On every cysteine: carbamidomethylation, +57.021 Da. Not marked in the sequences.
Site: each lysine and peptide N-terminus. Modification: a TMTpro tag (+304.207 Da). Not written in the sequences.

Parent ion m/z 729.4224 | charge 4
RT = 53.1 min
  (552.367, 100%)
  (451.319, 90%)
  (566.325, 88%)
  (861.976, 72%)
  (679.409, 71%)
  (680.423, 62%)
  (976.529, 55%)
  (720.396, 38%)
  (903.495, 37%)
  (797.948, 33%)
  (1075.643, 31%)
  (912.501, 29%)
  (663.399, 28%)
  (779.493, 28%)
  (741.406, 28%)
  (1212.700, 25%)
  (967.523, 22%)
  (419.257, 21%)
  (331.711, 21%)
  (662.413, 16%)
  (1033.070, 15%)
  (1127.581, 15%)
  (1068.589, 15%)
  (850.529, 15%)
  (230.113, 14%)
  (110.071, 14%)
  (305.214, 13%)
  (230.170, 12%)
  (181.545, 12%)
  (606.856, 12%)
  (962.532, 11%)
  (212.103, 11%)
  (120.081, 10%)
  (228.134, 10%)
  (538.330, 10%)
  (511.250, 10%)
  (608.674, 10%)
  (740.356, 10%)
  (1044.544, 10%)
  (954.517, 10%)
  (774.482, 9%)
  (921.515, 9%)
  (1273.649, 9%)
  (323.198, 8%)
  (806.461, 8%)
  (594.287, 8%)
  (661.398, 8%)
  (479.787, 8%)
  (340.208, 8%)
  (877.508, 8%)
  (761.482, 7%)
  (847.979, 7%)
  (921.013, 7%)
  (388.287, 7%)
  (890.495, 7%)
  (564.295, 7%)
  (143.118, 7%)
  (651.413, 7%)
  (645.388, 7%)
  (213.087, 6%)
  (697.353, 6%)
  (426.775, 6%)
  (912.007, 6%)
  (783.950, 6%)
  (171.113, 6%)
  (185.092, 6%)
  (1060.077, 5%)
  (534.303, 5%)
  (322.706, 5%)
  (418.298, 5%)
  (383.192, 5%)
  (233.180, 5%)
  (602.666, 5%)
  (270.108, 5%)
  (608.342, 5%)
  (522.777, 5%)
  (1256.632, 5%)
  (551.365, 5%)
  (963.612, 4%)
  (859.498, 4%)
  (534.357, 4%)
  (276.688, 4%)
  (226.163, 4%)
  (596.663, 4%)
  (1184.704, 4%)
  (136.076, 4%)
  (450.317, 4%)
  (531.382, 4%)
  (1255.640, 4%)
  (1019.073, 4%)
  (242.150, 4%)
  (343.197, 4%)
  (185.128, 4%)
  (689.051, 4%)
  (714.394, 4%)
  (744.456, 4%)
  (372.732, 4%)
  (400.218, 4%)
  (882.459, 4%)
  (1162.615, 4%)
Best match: NFLPTVVHPGDLQTQLAVQTK - near certain
Modifications: only the fixed ones
Molecular formula: C120[13C]14H218N30[15N]4O37
Precursor error: +1.1 ppm
Share of listed intensity explained: 76%
Species: Mus musculus
Precursor neutral mass: 2913.660 Da
Order taken from the database: P4-T5, P9-D11
Ion assignments:
451.32	y1
226.16	y1(2+)
552.37	y2
276.69	y2(2+)
680.42	y3
779.49	y4
850.53	y5
963.61	y6
419.26	b1
566.33	b2
679.41	b3
877.51	b5
1075.64	b7
1212.70	b8
606.86	b8(2+)
741.41	b11(2+)
797.95	b12(2+)
861.98	b13(2+)
912.50	b14(2+)
976.53	b15(2+)
1033.07	b16(2+)
1068.59	b17(2+)
534.36	y2-H2O
662.41	y3-H2O
663.40	y3-NH3
331.71	y3-H2O(2+)
761.48	y4-H2O
912.01	y14-NH3(2+)
661.40	b3-H2O
859.50	b5-H2O
903.50	b14-H2O(2+)
967.52	b15-H2O(2+)
1060.08	b17-NH3(2+)
538.33	a2
651.41	a3
1184.70	a8
143.12	internal AV-CO
171.11	internal AV
185.13	internal LA
212.10	internal QT-H2O
228.13	internal VQ
230.11	internal QT
242.15	internal LQ
270.11	internal PGD
343.20	internal LQT
383.19	internal PGDL
400.22	internal AVQT
511.25	internal PGDLQ
534.30	internal PTVVH
110.07	imm. H
120.08	imm. F
305.21	cleaved tag

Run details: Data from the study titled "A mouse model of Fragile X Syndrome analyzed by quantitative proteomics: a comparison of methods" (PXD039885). Sample origin: Mus musculus. Recorded for this sample: material: cerebellum; tmt mix: wild type and Fmr1 knockout. Proteolytic enzyme: trypsin. Acquisition: HCD on Orbitrap Eclipse.